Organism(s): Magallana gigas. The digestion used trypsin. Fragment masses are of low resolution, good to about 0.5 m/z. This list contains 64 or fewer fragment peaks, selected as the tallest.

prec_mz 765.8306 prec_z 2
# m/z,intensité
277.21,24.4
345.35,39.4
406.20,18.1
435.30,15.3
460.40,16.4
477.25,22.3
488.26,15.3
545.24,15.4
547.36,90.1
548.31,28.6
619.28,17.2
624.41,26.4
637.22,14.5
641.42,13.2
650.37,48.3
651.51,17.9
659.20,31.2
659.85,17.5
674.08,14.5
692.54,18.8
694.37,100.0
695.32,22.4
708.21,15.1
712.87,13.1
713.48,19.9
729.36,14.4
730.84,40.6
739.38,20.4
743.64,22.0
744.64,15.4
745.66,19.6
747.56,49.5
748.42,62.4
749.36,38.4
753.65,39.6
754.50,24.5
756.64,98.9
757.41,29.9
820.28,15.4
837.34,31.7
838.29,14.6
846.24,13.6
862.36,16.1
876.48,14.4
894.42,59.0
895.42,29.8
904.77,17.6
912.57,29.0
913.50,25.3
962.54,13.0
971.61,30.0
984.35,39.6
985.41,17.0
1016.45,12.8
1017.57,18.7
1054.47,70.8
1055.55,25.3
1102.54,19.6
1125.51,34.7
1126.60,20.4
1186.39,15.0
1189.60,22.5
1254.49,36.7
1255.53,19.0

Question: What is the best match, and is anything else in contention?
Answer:
* FEEAC[+57.0215]EAFSDGLR	confident

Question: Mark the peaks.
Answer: 277.21 b2 | 345.35 y3 | 406.20 b3 | 460.40 y4 | 477.25 b4 | 547.36 y5 | 548.31 y5 iso1 | 637.22 b5 | 692.54 y12(2+) | 694.37 y6 | 695.32 y6 iso1 | 756.64 prec-H2O(2+) | 837.34 b7 | 838.29 b7 iso1 | 876.48 y8-H2O | 894.42 y8 | 895.42 y8 iso1 | 984.35 b8 | 985.41 b8 iso1 | 1054.47 y9 | 1055.55 y9 iso1 | 1125.51 y10 | 1126.60 y10 iso1 | 1186.39 b10 | 1254.49 y11 | 1255.53 y11 iso1

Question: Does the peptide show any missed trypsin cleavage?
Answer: No, none.

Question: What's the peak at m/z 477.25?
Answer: m/z 477.25 = b4; the first 4 residues (FEEA), charge 1+.

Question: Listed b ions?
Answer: b2, b3, b4, b5, b7, b8 and b10.

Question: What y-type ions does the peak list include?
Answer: y3, y4, y5, y6, y8, y9, y10, y11 and y12.